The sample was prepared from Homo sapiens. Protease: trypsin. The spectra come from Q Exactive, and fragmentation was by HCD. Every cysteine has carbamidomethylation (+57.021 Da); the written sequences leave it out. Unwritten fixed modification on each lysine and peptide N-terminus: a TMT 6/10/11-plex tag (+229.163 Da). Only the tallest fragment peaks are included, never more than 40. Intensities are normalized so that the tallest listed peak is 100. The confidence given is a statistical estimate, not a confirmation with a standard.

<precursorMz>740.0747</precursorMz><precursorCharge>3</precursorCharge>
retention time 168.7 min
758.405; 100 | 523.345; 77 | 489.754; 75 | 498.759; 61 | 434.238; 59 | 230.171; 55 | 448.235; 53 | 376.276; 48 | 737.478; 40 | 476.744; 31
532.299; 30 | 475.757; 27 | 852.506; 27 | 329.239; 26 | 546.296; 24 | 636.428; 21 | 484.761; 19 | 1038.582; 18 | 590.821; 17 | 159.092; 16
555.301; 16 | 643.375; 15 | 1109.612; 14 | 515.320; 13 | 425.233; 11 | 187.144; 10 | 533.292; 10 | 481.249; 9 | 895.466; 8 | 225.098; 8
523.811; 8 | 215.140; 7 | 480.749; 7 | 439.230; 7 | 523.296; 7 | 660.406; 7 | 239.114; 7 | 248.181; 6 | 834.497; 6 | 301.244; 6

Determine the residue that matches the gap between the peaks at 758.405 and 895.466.
The match is histidine (H): gap 137.061, residue mass 137.059.

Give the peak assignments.
y1 (376.276) | y2 (523.345) | y3 (636.428) | y4 (737.478) | y5 (852.506) | y6 (1038.582) | b1 (329.239) | b2 (515.320) | b3 (643.375) | b4 (758.405) | b5 (895.466) | b5 2+ (448.235) | b6 2+ (498.759) | b7 2+ (555.301) | b8 2+ (590.821) | y5-H2O (834.497) | b5-H2O 2+ (439.230) | b6-H2O 2+ (489.754) | b7-H2O 2+ (546.296) | a1 (301.244) | p 2+ (1109.612) | int(TL-CO) (187.144) | int(TL) (215.140) | int(HT) (239.114) | imm. W (159.092) | intact tag (230.171)

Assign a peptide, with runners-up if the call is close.
VWQDHTLAWDTIFK (0.99)

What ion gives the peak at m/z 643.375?
m/z 643.375 corresponds to b3, i.e. the first 3 residues (VWQ), charge 1+.

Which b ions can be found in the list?
b1, b2, b3, b4, b5, b6, b7 and b8.